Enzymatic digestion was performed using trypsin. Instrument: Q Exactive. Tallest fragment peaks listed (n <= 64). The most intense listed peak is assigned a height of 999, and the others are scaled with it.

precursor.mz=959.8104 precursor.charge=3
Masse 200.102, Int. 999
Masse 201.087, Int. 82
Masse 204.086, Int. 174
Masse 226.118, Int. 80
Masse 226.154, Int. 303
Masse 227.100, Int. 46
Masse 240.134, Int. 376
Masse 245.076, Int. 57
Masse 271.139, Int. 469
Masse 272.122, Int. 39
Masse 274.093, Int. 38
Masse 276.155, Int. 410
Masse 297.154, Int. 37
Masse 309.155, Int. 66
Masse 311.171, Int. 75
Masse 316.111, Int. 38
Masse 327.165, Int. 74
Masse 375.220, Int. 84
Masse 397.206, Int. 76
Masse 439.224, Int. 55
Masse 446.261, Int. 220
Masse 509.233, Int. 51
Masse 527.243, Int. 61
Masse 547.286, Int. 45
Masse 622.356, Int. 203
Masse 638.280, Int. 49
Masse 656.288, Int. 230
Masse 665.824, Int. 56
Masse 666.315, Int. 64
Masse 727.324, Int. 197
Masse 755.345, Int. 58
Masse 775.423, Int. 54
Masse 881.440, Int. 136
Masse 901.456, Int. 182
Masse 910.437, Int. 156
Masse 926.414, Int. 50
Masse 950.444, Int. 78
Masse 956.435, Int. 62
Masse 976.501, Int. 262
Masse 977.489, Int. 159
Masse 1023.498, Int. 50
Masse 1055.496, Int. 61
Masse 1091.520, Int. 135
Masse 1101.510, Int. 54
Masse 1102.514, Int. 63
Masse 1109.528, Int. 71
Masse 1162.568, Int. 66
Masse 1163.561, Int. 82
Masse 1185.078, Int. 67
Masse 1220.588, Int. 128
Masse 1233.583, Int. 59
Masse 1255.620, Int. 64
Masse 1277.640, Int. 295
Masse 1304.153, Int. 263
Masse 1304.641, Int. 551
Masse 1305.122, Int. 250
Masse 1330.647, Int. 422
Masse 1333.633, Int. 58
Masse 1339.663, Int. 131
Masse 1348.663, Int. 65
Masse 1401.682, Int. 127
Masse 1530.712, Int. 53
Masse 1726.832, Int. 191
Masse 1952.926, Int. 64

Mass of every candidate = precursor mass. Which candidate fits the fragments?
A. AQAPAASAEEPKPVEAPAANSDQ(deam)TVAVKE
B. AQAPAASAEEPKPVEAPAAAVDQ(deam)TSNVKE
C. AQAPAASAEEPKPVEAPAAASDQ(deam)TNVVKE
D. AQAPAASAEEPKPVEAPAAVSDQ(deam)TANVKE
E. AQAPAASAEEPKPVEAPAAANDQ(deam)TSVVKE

A.

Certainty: 0.95
Annotation: y2 = 276.16; y3 = 375.22; y4 = 446.26; y7 = 775.42; y9 = 977.49; y10 = 1091.52; y11 = 1162.57; y12 = 1233.58; y13 = 1330.65; y13^2 = 665.82; y14 = 1401.68; y15 = 1530.71; y17 = 1726.83; y19^2 = 976.50; y25^2 = 1255.62; y26^2 = 1304.15; y27^2 = 1339.66; b2 = 200.10; b3 = 271.14; b5 = 439.22; b10 = 926.41; internal AE = 201.09; internal PK = 226.15; internal EP = 227.10; internal APA = 240.13; internal DQ(deam) = 245.08; internal QAP = 297.15; internal APAA = 311.17; internal PAAS = 327.17; internal PVEA = 397.21; internal PAASAE = 527.24; internal PKPVEA = 622.36